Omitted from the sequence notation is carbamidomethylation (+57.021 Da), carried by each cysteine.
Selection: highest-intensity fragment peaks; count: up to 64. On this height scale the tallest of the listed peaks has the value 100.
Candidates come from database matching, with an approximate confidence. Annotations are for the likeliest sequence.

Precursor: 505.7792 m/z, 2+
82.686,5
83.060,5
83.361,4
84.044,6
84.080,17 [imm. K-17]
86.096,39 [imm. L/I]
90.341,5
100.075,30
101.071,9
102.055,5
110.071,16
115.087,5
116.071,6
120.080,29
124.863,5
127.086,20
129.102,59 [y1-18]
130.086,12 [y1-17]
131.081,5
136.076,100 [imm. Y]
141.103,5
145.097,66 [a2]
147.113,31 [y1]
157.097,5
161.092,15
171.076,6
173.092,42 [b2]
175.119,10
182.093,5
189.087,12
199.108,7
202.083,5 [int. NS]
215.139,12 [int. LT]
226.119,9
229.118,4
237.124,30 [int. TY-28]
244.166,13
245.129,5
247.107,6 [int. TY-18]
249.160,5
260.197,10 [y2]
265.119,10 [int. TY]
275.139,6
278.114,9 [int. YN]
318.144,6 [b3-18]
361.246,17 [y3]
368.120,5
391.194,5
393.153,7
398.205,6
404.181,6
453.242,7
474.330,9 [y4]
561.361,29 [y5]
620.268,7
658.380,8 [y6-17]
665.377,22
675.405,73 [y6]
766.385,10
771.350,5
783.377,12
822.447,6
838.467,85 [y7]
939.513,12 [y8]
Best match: ATYNSLTLK
ID confidence: very strong
Mods: none; Formula: C45H75N11O15; Calculated mass: 1009.5444 Da; Share of listed intensity explained: 66%; Cleavages seen: 8 of 8; Measured neutral mass: 1009.544 Da; Order taken from the database: none

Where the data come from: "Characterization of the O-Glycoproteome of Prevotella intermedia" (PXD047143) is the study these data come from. Source species: Prevotella intermedia ATCC 25611 = DSM 20706. Conditions of this sample: strain: ATCC 25611. Peptides were generated by digestion with trypsin. For these measurements the instrument was Orbitrap Fusion Lumos.